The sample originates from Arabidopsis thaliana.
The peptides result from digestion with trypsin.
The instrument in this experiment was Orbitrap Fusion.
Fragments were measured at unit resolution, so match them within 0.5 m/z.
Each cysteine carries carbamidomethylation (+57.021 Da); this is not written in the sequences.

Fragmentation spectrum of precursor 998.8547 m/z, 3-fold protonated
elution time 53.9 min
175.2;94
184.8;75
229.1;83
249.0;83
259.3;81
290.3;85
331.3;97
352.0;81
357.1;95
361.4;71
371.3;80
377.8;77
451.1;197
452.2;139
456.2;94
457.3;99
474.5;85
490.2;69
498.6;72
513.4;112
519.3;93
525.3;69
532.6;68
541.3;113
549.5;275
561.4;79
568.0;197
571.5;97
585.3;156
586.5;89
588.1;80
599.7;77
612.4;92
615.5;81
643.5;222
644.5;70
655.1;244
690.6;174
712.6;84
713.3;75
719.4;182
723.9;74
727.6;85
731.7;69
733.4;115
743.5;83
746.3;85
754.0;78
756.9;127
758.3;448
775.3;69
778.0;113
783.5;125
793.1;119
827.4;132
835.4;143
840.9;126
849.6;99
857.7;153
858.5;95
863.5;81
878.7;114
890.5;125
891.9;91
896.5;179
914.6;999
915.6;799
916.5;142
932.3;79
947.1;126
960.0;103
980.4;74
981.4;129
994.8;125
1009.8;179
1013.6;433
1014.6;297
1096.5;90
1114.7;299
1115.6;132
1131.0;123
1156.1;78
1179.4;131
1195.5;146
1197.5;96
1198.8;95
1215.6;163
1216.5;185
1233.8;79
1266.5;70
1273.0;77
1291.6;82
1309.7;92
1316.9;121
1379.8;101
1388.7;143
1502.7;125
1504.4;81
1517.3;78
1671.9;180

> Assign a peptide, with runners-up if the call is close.
FTSQFGDLIADLAIDATTTVGVDLGQGLR
Conf.: near certain, 99%

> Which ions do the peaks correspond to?
175.2 [y1 +R] | 643.5 [y6] | 758.3 [y7 +D] | 857.7 [y8 +V] | 914.6 [y9 +G] | 1013.6 [y10 +V] | 1114.7 [y11 +T] | 1215.6 [y12 +T] | 1316.9 [y13 +T] | 1502.7 [y15 +DA] | 1266.5 [y25^2] | 783.5 [b7] | 896.5 [b8 +L] | 1195.5 [b11 +IAD] | 1379.8 [b13 +LA] | 890.5 [b17^2] | 513.4 [y5-NH3] | 1198.8 [y12-NH3] | 1291.6 [b12-NH3] | 644.5 [y6 M+1] | 1014.6 [y10 M+1] | 1115.6 [y11 M+1]

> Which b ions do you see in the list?
b7, b8, b11, b13 and b17.

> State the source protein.
T-complex protein 1 subunit gamma (CCT3, Q84WV1), residues 162 to 190; the same sequence is also encoded elsewhere (other genes: 1).